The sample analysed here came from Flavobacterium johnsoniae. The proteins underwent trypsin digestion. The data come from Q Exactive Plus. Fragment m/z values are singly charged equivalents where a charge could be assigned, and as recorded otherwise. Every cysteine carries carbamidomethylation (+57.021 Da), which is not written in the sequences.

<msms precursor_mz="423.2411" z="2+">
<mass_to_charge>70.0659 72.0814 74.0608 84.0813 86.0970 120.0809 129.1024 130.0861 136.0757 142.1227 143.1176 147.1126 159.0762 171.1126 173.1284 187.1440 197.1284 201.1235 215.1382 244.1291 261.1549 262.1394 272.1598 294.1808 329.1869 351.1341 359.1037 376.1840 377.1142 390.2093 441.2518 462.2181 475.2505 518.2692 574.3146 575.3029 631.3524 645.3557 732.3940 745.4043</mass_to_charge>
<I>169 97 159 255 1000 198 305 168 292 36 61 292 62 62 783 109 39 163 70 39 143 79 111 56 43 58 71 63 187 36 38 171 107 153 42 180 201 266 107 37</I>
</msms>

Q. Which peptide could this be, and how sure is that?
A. {"SIAVVDNK": "very strong"}

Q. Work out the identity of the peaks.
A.
72.0814	V immonium
84.0813	K-NH3 immonium
86.0970	L/I immonium
129.1024	y1-H2O
130.0861	y1-NH3
143.1176	internal-AV-CO
147.1126	y1
171.1126	internal-AV
173.1284	a2
201.1235	b2
244.1291	y2-NH3
261.1549	y2
272.1598	b3
376.1840	y3
475.2505	y4
574.3146	y5
645.3557	y6